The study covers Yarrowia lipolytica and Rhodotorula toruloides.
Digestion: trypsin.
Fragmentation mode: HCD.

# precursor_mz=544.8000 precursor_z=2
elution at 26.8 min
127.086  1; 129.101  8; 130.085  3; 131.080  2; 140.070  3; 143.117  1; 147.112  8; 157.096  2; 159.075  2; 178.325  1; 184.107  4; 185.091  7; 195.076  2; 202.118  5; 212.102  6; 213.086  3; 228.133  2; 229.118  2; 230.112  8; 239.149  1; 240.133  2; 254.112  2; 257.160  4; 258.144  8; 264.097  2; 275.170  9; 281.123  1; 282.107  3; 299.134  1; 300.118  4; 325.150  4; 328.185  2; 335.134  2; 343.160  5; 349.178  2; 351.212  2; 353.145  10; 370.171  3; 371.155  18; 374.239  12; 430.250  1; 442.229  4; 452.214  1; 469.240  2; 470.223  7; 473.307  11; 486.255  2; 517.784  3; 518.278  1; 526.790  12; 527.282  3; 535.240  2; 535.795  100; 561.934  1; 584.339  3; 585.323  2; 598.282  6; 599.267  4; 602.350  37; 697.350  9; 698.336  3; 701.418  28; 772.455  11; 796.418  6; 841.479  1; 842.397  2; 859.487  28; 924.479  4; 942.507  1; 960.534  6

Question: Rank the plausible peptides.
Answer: QTSAVEVVQK (0.99)

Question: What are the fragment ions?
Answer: 147.112 y1, 275.170 y2, 374.239 y3, 473.307 y4, 602.350 y5, 701.418 y6, 351.212 y6(2+), 772.455 y7, 859.487 y8, 430.250 y8(2+), 960.534 y9, 230.112 b2, 129.101 y1-H2O, 130.085 y1-NH3, 257.160 y2-H2O, 258.144 y2-NH3, 584.339 y5-H2O, 585.323 y5-NH3, 841.479 y8-H2O, 212.102 b2-H2O, 213.086 b2-NH3, 299.134 b3-H2O, 300.118 b3-NH3, 370.171 b4-H2O, 371.155 b4-NH3, 469.240 b5-H2O, 470.223 b5-NH3, 598.282 b6-H2O, 599.267 b6-NH3, 697.350 b7-H2O, 698.336 b7-NH3, 796.418 b8-H2O, 924.479 b9-H2O, 202.118 a2, 535.795 parent-H2O(2+), 131.080 int SA-CO, 159.075 int SA, 228.133 int VQ, 229.118 int VE, 328.185 int VEV